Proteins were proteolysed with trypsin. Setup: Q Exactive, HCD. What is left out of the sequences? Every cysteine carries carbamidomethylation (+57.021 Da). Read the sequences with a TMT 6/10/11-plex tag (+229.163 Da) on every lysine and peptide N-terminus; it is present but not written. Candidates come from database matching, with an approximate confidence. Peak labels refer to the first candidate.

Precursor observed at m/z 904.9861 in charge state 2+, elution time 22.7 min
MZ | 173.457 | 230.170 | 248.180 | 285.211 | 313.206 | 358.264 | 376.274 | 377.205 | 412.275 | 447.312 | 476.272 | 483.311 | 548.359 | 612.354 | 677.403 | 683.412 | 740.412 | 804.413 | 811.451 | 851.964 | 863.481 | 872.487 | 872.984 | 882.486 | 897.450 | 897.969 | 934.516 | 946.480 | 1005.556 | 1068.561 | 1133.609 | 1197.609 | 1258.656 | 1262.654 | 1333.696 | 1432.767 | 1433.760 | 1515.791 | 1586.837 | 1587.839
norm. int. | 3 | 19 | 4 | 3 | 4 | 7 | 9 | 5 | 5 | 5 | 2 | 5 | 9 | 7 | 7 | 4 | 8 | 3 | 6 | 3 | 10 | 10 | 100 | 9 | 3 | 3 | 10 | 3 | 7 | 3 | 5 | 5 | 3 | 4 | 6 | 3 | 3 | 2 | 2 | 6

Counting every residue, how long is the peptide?
12 residues long.

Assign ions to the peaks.
376.274 (y1); 447.312 (y2); 548.359 (y3); 677.403 (y4); 863.481 (y5); 934.516 (y6); 1005.556 (y7); 1133.609 (y8); 1262.654 (y9); 1333.696 (y10); 1432.767 (y11); 377.205 (b1); 476.272 (b2); 804.413 (b5); 946.480 (b7); 358.264 (y1-H2O); 412.275 (b2-CH4SO); 483.311 (b3-CH4SO); 612.354 (b4-CH4SO); 740.412 (b5-CH4SO); 811.451 (b6-CH4SO); 882.486 (b7-CH4SO); 1068.561 (b8-CH4SO); 1197.609 (b9-CH4SO); 872.984 (precursor-CH4SO++); 230.170 (tag ion); 1433.760 (y11 isotope)

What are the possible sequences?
{"M[Oxidation]VAEQAAWETAK": "99%"}

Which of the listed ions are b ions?
b1, b2, b5 and b7.